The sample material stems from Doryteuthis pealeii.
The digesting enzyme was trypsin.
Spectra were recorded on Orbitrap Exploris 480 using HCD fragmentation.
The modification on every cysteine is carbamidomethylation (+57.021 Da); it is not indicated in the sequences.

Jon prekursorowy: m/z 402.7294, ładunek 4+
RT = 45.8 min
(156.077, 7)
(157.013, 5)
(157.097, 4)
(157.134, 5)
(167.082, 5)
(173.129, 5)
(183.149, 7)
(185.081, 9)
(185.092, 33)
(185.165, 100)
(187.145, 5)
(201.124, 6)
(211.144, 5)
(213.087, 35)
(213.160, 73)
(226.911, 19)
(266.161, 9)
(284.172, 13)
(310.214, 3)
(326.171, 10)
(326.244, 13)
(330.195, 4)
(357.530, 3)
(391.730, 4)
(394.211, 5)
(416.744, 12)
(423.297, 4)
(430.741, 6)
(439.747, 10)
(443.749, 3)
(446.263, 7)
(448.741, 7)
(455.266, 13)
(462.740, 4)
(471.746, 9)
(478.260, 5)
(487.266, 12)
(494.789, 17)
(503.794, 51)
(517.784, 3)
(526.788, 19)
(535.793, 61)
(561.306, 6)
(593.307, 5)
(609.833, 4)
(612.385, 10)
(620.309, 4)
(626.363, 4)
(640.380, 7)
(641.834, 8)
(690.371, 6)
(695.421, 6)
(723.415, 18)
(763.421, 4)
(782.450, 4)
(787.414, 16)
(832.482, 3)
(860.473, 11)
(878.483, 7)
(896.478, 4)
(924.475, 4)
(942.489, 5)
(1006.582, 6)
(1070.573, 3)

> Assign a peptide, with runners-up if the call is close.
IVLPDPSIRSVM(+15.99)HK
Posterior probability: 99%

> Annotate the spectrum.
{"internal-PS-28": 157.10, "internal-PS-18": 167.08, "internal-SI-28": 173.13, "internal-LP-28": 183.15, "internal-PS": 185.09, "a2": 185.17, "internal-SI": 201.12, "internal-LP": 211.14, "internal-PD": 213.09, "b2": 213.16, "y2-18": 266.16, "y2": 284.17, "internal-VLP": 310.21, "internal-LPD": 326.17, "b3": 326.24, "y9(3+)": 357.53, "b4": 423.30, "y7(2+)": 443.75, "y8-64(2+)": 455.27, "y8-18(2+)": 478.26, "y8(2+)": 487.27, "y9-64(2+)": 503.79, "y9-18(2+)": 526.79, "y9(2+)": 535.79, "y10-64(2+)": 561.31, "y10(2+)": 593.31, "y11-64(2+)": 609.83, "internal-PSIRSV": 640.38, "y11(2+)": 641.83, "y9-64": 1006.58, "y9": 1070.57}

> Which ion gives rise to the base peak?
Identity of m/z 185.165: a2 - the first 2 residues (IV), charge 1+, minus CO.

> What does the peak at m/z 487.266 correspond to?
The ion y8(2+) gives the peak at m/z 487.266; it corresponds to the last 8 residues (SIRSVMHK), charge 2+.

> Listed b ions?
b2, b3 and b4.

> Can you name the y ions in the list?
y2, y7, y8, y9, y10 and y11.